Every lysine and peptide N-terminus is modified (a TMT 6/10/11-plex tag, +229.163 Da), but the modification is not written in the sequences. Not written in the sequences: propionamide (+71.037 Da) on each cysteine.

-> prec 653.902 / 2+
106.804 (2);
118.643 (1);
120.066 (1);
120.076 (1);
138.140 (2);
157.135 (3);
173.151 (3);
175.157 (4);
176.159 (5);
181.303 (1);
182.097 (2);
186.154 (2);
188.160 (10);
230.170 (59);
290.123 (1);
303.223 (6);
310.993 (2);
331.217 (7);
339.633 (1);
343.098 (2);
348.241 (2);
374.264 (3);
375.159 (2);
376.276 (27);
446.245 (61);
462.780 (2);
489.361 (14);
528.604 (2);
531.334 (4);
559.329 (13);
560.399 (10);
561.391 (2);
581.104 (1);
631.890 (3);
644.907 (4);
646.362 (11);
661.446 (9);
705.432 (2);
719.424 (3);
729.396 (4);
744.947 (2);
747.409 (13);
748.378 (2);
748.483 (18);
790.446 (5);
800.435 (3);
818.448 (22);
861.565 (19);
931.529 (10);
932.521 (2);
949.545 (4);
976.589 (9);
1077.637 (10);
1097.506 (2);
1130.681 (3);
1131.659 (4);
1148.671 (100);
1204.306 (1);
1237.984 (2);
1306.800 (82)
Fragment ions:
y1: 376.276
y2: 489.361
y3: 560.399
y4: 661.446
y5: 748.483
y6: 861.565
y7: 976.589
b1: 331.217
b2: 446.245
b3: 559.329
b4: 646.362
b5: 747.409
b6: 818.448
b7: 931.529
b5-H2O: 729.396
b6-H2O: 800.435
a1: 303.223
a3: 531.334
a6: 790.446
precursor: 1306.800
tag ion: 230.170
What it could be:
  TDISTALK (prob. 98%)
Modified residues: only the fixed ones
Elemental formula: C52[13C]8H105N11[15N]2O18
Calculated monoisotopic mass: 1305.7910 Da
Backbone bonds with an ion: 7 of 7

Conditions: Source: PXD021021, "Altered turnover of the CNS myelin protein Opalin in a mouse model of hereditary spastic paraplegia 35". Sample organism: Mus musculus. The digesting enzyme was trypsin. The mass spectrometer was LTQ Orbitrap Velos. Processing: isotope clusters collapsed and converted to charge 1; other peaks left as measured.